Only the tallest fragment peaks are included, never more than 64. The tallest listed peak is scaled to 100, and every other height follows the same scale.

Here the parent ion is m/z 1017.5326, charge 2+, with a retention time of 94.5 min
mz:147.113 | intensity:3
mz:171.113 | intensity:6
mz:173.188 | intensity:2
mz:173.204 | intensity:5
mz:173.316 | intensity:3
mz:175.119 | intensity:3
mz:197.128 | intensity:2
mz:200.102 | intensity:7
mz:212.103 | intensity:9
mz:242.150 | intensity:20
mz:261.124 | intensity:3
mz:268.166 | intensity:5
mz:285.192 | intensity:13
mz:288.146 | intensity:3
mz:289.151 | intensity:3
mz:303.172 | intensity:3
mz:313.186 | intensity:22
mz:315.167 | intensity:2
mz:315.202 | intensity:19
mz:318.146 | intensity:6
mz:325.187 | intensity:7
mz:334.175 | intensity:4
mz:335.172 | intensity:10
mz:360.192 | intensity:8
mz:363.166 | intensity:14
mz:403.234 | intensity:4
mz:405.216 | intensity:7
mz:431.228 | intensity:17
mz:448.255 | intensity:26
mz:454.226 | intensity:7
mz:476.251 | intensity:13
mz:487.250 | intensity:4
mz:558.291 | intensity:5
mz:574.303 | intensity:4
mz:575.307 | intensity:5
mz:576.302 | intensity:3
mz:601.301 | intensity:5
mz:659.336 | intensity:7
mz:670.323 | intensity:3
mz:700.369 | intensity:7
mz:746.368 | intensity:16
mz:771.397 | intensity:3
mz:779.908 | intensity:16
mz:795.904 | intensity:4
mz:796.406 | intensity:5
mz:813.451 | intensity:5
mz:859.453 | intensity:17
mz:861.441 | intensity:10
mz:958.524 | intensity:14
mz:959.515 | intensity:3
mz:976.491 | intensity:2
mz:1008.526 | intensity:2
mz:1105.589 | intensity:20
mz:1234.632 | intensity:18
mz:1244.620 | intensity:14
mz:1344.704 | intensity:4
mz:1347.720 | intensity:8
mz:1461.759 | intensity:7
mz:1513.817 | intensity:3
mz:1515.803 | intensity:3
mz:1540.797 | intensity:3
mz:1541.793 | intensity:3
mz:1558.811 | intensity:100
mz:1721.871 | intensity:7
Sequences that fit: {"LGAAYPNLEFVLSTAGDPAK": "99%"}
Elemental formula: C93H144N22O29
Monoisotopic mass: 2033.0470 Da
Mass error: +1.8 ppm
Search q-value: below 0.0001
Protein's organism: Paracoccus denitrificans
Peaks accounted for: {"y1": 147.113, "b2": 171.113, "internal GAA": 200.102, "internal PN": 212.103, "b3": 242.150, "internal YP": 261.124, "a4": 285.192, "b4": 313.186, "y3": 315.202, "internal PNL": 325.187, "internal GAAY": 363.166, "a5": 448.255, "internal PNLE": 454.226, "b5": 476.251, "y5": 487.250, "y6": 558.291, "internal PNLEF": 601.301, "y7": 659.336, "b7-NH3": 670.323, "internal PNLEFV": 700.369, "y8": 746.368, "y15-NH3^2": 771.397, "y15^2": 779.908, "y9": 859.453, "y16^2": 861.441, "y10": 958.524, "precursor-H2O^2": 1008.526, "y11": 1105.589, "y12": 1234.632, "y13": 1347.720, "y14": 1461.759, "y15-H2O": 1540.797, "y15-NH3": 1541.793, "y15": 1558.811, "y16": 1721.871}

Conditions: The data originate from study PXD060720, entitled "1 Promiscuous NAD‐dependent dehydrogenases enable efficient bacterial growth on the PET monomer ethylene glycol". The biological material was derived from Paracoccus denitrificans SD1. Sample details: material: cells. Digestion: trypsin. The instrument in this experiment was Orbitrap Exploris 480; ions were fragmented by HCD.